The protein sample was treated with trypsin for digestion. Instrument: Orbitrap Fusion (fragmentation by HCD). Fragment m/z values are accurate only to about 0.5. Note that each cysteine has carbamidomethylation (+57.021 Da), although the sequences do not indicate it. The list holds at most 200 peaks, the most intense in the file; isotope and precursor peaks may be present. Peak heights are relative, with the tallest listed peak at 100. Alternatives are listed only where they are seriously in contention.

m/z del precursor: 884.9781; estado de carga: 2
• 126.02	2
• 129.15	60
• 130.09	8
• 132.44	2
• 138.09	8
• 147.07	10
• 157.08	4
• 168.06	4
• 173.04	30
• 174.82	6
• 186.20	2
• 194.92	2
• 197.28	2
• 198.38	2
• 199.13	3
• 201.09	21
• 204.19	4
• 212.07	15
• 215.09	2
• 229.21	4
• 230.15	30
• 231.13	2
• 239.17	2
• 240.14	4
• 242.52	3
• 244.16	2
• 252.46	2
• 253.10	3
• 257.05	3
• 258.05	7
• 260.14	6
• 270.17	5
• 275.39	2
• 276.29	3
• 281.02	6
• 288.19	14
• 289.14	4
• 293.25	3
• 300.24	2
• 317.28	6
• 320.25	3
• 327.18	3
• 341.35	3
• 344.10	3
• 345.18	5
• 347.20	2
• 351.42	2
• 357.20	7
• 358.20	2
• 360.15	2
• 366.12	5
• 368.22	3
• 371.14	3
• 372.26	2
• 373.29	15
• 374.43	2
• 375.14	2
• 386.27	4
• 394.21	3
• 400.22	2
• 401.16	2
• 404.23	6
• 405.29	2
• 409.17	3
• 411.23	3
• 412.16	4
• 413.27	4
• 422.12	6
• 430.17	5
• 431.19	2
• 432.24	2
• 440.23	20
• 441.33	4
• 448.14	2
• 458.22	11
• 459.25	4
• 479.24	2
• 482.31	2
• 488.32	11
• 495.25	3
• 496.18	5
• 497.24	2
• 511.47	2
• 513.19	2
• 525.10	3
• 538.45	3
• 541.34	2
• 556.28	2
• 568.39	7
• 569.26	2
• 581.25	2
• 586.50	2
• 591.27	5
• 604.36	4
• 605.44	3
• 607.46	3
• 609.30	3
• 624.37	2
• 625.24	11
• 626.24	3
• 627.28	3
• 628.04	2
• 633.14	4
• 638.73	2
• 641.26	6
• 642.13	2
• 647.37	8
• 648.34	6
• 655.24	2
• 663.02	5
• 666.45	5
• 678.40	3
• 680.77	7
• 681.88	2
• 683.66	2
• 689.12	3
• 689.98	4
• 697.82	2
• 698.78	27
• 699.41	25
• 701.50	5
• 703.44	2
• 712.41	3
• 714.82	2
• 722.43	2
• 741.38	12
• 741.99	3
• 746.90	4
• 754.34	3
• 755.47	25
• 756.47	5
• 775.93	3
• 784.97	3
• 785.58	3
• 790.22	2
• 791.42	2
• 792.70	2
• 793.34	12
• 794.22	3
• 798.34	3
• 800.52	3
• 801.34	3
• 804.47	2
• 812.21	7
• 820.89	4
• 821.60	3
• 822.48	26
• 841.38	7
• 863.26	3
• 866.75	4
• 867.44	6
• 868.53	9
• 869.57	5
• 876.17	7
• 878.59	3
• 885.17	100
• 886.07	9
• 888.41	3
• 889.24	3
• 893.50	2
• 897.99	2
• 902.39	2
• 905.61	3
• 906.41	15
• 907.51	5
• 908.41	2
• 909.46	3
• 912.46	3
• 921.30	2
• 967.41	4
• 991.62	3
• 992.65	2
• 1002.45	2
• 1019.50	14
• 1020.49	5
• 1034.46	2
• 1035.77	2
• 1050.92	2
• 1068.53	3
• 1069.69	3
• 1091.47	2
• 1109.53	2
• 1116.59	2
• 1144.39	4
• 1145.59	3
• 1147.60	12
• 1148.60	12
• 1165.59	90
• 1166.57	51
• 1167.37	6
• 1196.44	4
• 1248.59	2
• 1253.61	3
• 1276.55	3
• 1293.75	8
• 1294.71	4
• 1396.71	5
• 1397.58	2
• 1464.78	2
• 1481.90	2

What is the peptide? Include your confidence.
SLSSTKPTVNEHDLLK [0.99]

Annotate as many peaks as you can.
129.15 is y1-H2O | 147.07 is y1 | 173.04 is a2 | 201.09 is b2 | 270.17 is b3-H2O | 288.19 is b3 | 347.20 is a4 | 357.20 is b4-H2O | 373.29 is y3 | 374.43 is y3 isotope | 375.14 is b4 | 458.22 is b5-H2O | 459.25 is b5-H2O isotope | 488.32 is y4 | 604.36 is b6 | 625.24 is y5 | 626.24 is y5 isotope | 647.37 is y11^2+ | 698.78 is b13^2+ | 741.38 is y13^2+ | 754.34 is y6 | 755.47 is b14^2+ | 868.53 is y7 | 869.57 is y7 isotope | 876.17 is precursor-H2O^2+ | 1068.53 is y9 | 1147.60 is y10-H2O | 1165.59 is y10 | 1166.57 is y10 isotope | 1293.75 is y11 | 1294.71 is y11 isotope | 1396.71 is b13 | 1397.58 is b13 isotope | 1464.78 is y13-NH3

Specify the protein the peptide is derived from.
vesicle-fusing ATPase (VPS4B, A0A287BA12), residues 417 to 432.

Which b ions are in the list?
b2, b3, b4, b6, b13 and b14.